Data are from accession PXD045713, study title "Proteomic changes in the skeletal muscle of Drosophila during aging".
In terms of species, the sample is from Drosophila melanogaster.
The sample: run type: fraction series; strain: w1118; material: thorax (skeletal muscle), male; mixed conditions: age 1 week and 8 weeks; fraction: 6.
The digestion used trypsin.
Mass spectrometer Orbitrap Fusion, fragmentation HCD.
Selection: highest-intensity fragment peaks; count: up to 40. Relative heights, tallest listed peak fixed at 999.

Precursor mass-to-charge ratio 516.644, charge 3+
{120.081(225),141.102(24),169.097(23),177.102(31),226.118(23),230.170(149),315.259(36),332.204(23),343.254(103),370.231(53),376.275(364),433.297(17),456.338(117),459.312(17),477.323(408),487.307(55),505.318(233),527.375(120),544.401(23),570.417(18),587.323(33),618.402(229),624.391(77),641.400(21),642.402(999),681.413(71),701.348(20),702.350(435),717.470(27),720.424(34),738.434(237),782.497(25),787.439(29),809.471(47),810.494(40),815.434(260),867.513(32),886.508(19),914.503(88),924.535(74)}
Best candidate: (+229.16)-LLADPAGGFTK(+229.16), probability 99%
PTMs: a TMT 6/10/11-plex tag on the N-terminus and a TMT 6/10/11-plex tag on K11
Molecular formula: C66[13C]8H120N14[15N]2O19
Cleavages seen: 10 of 10
Taxon: Drosophila melanogaster
Order not shown by the fragments: none
Assignments: 642.402 = b4 | 477.323 = y2 | 376.275 = y1 | 738.434 = y5 | 120.081 = imm(F) | 230.170 = cleaved tag | 527.375 = b3 | 456.338 = b2 | 343.254 = b1 | 624.391 = y3 | 924.535 = b8 | 681.413 = y4 | 809.471 = y6 | 810.494 = b6 | 315.259 = a1 | 720.424 = y5-H2O | 867.513 = b7 | 782.497 = a6 | 141.102 = int. PA-CO | 226.118 = int. PAG | 169.097 = int. PA | 332.204 = y4-H2O++ | 459.312 = y2-H2O